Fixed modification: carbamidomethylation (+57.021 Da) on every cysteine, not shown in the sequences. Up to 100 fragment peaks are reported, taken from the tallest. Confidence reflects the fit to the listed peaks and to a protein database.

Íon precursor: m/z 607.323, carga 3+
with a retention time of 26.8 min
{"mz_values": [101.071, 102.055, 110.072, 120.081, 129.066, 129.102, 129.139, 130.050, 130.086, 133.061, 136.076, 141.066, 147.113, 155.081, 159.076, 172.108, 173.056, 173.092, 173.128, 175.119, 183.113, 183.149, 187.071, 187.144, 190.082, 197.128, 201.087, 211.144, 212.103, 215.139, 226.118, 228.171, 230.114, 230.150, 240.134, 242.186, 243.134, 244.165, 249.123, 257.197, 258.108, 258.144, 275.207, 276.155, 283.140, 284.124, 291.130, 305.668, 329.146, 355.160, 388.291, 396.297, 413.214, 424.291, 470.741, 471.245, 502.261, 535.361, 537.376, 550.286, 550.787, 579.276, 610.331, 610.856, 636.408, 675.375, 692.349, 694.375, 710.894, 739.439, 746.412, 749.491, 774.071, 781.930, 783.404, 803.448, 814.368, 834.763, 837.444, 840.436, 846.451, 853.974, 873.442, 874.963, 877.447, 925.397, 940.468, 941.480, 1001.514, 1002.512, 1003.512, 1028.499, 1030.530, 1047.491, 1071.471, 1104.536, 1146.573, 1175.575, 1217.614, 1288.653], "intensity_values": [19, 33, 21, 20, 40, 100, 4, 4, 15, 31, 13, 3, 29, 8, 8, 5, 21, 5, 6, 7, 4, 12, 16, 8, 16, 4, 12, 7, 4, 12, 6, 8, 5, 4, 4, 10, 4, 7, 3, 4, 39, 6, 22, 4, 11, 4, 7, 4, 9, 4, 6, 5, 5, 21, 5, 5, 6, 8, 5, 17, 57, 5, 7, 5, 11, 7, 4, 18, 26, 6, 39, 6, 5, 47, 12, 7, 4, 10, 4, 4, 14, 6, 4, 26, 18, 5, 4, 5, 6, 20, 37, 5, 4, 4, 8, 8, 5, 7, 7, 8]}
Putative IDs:
- AGEAAAERDAEITFIKK, probability 99%
Mods: none | Monoisotopic mass: 1818.9476 Da | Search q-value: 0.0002 | Measured neutral mass: 1818.947 Da
Peak identities: a2 (101.07); Imm-E (102.06); Imm-F (120.08); b2 (129.07); y1-H2O (129.10); y1-NH3 (130.09); y1 (147.11); a3 (230.11); y2-H2O (257.20); b3 (258.11); y2 (275.21); b4 (329.15); y3 (388.29); y4 (535.36); y10^2 (610.86); y5 (636.41); y11^2 (675.38); y12^2 (710.89); y13^2 (746.41); y6 (749.49); y14^2 (781.93); y15^2 (846.45); y16^2 (874.96); b10-NH3 (925.40); b11 (1071.47)

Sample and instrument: Peptides were generated by digestion with trypsin. The instrument in this experiment was Q Exactive HF-X.